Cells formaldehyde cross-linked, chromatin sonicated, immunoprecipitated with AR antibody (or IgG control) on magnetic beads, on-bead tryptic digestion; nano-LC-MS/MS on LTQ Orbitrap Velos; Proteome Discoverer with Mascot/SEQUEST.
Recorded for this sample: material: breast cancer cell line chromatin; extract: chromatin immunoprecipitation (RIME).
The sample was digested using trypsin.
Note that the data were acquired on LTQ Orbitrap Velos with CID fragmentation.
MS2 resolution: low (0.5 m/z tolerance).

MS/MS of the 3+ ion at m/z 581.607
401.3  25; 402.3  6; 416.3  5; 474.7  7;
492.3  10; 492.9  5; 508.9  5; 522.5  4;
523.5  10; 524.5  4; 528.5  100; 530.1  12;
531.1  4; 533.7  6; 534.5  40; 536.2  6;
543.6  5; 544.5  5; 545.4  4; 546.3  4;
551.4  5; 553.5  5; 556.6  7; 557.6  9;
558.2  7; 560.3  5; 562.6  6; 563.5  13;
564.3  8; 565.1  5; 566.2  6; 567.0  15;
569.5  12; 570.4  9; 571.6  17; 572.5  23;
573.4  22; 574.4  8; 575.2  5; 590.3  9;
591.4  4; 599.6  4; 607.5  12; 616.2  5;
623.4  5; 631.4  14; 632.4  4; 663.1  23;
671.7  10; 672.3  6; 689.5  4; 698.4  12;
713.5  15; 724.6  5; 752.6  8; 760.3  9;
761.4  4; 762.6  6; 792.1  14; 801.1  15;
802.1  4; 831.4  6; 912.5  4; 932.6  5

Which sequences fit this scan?
AAPEEAETLAETEPER, probability 0.99

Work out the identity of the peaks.
401.3 (y3), 402.3 (y3 iso1), 492.3 (b10(2+)), 523.5 (y9(2+)), 530.1 (y4), 531.1 (y4 iso1), 569.5 (b6), 607.5 (b12(2+)), 631.4 (y5), 632.4 (y5 iso1), 663.1 (b13-H2O(2+)), 698.4 (b7), 760.3 (y6), 761.4 (y6 iso1), 792.1 (y14-H2O(2+)), 801.1 (y14(2+)), 831.4 (y7), 912.5 (b9)

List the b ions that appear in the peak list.
b6, b7, b9, b10 and b12.